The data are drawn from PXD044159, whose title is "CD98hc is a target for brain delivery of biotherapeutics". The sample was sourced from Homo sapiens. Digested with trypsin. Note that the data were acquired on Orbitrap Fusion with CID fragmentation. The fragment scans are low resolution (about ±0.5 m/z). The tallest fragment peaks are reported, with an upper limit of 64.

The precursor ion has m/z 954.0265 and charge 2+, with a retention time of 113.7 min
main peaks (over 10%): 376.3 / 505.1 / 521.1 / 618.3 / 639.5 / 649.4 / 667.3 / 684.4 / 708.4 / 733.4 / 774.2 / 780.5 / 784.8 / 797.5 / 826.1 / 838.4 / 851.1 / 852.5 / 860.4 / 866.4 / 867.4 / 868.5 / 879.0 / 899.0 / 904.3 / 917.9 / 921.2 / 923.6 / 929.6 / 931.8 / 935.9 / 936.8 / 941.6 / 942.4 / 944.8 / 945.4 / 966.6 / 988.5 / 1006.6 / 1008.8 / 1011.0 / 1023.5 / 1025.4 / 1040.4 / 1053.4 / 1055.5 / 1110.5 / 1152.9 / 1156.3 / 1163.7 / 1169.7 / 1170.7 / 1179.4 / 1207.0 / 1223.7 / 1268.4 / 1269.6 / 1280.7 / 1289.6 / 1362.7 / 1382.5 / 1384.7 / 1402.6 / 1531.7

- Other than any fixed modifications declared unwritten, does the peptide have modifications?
  Yes, namely a TMT 6/10/11-plex tag on K15.

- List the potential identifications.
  {"NVVEELLSGNPHIEK[TMT6plex]": "99%"}

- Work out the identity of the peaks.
    376.3 y1
  505.1 y2
  618.3 y3
  852.5 y5
  966.6 y6
  1023.5 y7
  1110.5 y8
  1223.7 y9
  733.4 y11^2+
  684.4 b6
  797.5 b7
  941.6 b9
  1055.5 b10
  1289.6 b12
  1402.6 b13
  1531.7 b14
  667.3 b6-17
  866.4 b8-18
  1384.7 b13-18
  944.8 precursor-18^2+